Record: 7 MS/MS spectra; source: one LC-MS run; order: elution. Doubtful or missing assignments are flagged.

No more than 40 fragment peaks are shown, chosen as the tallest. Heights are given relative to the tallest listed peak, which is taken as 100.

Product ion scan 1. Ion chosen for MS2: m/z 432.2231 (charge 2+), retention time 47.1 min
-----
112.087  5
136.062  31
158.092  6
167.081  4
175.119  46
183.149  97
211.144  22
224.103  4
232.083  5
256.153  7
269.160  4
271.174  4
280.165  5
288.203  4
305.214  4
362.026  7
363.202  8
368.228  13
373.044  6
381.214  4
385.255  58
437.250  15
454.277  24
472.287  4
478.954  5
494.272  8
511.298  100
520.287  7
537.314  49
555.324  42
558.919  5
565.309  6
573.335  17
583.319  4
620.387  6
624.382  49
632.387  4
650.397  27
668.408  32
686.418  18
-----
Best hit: (+42.01)-VAS(+79.97)VPLR
Reliability: 80%
Observed mass: 862.432 Da
Annotated peaks: Imm-R-NH3 at 112.087, y1-NH3 at 158.092, y1 at 175.119, y2-NH3 at 271.174, y2 at 288.203, y3-NH3 at 368.228, b4-H3PO4 at 381.214, y3 at 385.255, y6-H3PO4 at 624.382

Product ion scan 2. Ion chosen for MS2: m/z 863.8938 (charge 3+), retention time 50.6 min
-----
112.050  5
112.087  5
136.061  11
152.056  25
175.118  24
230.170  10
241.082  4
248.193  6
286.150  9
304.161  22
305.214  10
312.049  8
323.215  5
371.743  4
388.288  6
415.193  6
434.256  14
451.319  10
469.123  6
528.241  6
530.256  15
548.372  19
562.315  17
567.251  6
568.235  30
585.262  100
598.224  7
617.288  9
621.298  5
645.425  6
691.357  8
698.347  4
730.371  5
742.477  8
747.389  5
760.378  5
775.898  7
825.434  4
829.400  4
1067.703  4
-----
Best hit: no reliable match
Observed mass: 2588.660 Da

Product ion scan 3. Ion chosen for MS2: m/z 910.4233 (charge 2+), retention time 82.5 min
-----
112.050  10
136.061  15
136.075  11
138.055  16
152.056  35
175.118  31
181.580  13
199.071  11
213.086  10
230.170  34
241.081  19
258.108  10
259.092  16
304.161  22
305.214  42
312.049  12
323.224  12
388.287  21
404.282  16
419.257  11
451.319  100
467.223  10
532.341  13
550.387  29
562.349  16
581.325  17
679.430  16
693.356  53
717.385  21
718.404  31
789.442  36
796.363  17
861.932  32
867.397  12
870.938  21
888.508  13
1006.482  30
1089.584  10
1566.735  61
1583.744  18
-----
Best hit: unknown
Observed mass: 1818.832 Da

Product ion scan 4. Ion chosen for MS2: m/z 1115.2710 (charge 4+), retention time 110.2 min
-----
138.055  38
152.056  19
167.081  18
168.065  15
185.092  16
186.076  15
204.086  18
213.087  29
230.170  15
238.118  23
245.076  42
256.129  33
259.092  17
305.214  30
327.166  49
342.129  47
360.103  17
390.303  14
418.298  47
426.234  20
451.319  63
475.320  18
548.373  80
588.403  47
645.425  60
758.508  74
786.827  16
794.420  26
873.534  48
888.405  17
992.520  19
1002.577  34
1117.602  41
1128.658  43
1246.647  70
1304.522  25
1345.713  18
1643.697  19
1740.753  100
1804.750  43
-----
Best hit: unidentified
Observed mass: 4457.055 Da

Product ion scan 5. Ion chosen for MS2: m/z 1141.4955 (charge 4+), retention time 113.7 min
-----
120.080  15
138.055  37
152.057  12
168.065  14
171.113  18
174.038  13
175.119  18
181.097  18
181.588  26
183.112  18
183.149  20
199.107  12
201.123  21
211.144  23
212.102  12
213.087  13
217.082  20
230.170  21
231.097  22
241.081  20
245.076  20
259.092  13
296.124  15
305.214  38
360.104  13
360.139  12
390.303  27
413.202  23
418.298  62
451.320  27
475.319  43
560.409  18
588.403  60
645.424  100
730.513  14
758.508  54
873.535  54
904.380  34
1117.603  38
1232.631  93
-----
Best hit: (+304.21)-LGLGIDEDDPTVDDTSAAVTEEMPPLEGDDDTS(+79.97)RMEEVD
Reliability: 35%
Other candidates: (+304.21)-LGLGIDEDDPTVDDTSAAVTEEMPPLEGDDDT(+79.97)SRMEEVD (20%)
The peaks do not settle the modification site.
Observed mass: 4561.953 Da
Annotated peaks for the leading candidate: internal GL at 171.113, internal PT-H2O at 181.097, internal TV-H2O at 183.112, internal PL-CO at 183.149, internal PT at 199.107, internal TV at 201.123, internal PL at 211.144, internal DP at 213.087, internal DT at 217.082, internal TE at 231.097, internal EE-H2O at 241.081, internal DE at 245.076, internal EE at 259.092, tag ion at 305.214, internal DED at 360.104, internal TEE at 360.139, a1 at 390.303, internal DPTV at 413.202, b1 at 418.298, b2 at 475.319, a3 at 560.409, b3 at 588.403, b4 at 645.424, a5 at 730.513, b5 at 758.508, b6 at 873.535, b8 at 1117.603, b9 at 1232.631

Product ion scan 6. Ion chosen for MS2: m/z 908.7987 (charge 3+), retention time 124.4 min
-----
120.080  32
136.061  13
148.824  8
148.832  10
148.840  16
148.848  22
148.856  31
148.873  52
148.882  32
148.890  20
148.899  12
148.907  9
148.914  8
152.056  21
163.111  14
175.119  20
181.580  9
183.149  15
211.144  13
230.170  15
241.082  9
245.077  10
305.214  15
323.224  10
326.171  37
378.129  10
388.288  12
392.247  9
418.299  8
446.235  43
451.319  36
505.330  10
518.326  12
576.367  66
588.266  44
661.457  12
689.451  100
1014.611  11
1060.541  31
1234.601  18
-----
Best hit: not identified
Observed mass: 2723.374 Da

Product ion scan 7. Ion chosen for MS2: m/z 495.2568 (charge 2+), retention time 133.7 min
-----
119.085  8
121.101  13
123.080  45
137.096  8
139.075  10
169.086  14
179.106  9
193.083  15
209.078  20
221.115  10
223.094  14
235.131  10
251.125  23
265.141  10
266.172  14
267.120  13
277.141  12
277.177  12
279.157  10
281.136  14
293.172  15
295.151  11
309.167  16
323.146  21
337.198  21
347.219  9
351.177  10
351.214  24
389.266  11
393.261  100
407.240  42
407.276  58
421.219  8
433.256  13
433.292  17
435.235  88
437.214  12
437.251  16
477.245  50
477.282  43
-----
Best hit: no confident match
Observed mass: 988.499 Da

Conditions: The sample comes from Mus musculus. Sample details: material: chondrocytes; extract: phosphopeptide enriched (Fe-NTA); fraction: 07. The sample was digested using trypsin. Data were collected on Orbitrap Fusion Lumos.